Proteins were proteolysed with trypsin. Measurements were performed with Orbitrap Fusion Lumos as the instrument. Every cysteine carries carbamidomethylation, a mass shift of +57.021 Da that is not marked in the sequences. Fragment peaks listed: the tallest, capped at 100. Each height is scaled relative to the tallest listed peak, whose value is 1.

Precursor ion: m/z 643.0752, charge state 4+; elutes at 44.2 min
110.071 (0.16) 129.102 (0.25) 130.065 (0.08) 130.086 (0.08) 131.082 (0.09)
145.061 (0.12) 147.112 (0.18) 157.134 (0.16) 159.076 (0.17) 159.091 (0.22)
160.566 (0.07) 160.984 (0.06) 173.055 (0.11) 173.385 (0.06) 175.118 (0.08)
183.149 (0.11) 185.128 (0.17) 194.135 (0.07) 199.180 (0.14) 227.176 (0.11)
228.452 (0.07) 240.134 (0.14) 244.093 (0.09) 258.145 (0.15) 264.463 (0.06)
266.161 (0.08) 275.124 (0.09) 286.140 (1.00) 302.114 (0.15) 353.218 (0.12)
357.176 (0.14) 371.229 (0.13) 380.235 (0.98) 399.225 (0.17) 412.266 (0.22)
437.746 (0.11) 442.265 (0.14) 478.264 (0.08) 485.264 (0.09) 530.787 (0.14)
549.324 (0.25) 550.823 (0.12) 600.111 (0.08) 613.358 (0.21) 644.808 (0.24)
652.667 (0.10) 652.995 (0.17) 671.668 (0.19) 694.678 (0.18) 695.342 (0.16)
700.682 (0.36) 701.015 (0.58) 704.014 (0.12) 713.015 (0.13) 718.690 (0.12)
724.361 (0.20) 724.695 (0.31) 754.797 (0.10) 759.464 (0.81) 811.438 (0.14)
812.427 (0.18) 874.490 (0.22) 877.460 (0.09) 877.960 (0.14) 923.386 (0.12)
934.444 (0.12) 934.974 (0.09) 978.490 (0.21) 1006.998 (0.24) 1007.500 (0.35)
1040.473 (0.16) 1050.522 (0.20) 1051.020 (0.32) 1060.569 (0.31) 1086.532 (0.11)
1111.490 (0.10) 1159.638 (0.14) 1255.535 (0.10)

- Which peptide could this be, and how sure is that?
  GDLLASGSDDQHTIVWDPLHHKK, probability 99%

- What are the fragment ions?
  286.14	b(3)
380.24	y(6)^2
759.46	y(6)
701.02	y(18)^3 isotope
700.68	y(18)^3
1007.50	y(17)^2 isotope
1051.02	y(18)^2 isotope
1060.57	y(8)
724.70	y(19)^3 isotope
129.10	y(1)-H2O
549.32	y(4)
1007.00	y(17)^2
874.49	y(7)
159.09	imm W
412.27	y(3)
978.49	y(16)^2
613.36	internal PLHHK
1050.52	y(18)^2
724.36	y(19)^3
671.67	y(17)^3
147.11	y(1)
185.13	internal LA
399.23	b(4)
159.08	internal AS
110.07	imm H
157.13	internal LA-CO
258.15	a(3)
302.11	internal WD
811.44	y(13)-NH3^2
1159.64	y(9)
530.79	y(8)^2
199.18	internal LL-CO
877.96	y(14)^2 isotope
371.23	a(4)
145.06	a(2)
173.06	b(2)
437.75	y(7)^2
227.18	internal LL
652.67	y(16)^3
244.09	internal DQ
485.26	internal PLHH
131.08	internal AS-CO
934.97	y(15)^2
275.12	internal HH
877.46	y(14)^2
266.16	internal HK
130.09	y(1)-NH3

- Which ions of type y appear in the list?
  y1, y3, y4, y6, y7, y8, y9, y14, y15, y16, y17, y18 and y19.